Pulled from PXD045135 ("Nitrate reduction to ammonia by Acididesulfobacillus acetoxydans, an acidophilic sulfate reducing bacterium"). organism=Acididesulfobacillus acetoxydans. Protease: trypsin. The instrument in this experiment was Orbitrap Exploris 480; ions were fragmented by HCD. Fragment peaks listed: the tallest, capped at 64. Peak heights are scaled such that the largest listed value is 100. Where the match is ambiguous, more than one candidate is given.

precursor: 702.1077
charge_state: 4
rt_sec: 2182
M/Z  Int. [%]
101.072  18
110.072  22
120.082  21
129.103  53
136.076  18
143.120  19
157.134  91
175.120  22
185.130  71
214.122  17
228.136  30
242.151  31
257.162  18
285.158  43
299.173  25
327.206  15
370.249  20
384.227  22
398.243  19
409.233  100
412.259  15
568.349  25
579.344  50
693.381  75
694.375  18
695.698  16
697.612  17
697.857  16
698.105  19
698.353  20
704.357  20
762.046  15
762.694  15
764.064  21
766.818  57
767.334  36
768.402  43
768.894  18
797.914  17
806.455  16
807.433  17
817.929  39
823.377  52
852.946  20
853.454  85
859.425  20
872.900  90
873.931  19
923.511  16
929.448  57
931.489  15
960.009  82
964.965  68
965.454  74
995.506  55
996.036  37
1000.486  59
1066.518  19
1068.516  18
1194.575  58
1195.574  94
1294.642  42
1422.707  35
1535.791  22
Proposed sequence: WVYRGESDSDAHELVLAALNGLPHR - 90%
Modifications: none
Formula: C124H189N37O38
Theoretical neutral mass: 2804.3994 Da
Mass error: +0.8 ppm
Matched intensity: 36%
Cleavages seen: 11 of 24
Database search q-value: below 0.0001
Protein: Uncharacterized protein (DEACI_0353, A0A8S0W4J8)
Protein's organism: Acididesulfobacillus acetoxydans
Measured neutral mass: 2804.402 Da
Peaks accounted for: 175.120 (y1), 409.233 (y3), 579.344 (y5), 693.381 (y6), 806.455 (y7), 766.818 (b13(2+)), 823.377 (b14(2+)), 872.900 (b15(2+)), 929.448 (b16(2+)), 964.965 (b17(2+)), 1000.486 (b18(2+)), 762.046 (b21(3+)), 697.612 (parent-H2O(4+)), 697.857 (parent-NH3(4+)), 285.158 (int. LNG), 110.072 (Imm-H), 136.076 (Imm-Y), 698.105 (parent-NH3(4+) M+1), 698.353 (parent-NH3(4+) M+2)
Looks chimeric with: LAGGVAVIQVGAATETEMKEK (3+), giving 185.130 (b2), 242.151 (b3), 299.173 (b4), 398.243 (b5), 568.349 (b7), 1066.518 (y9), 1194.575 (y11)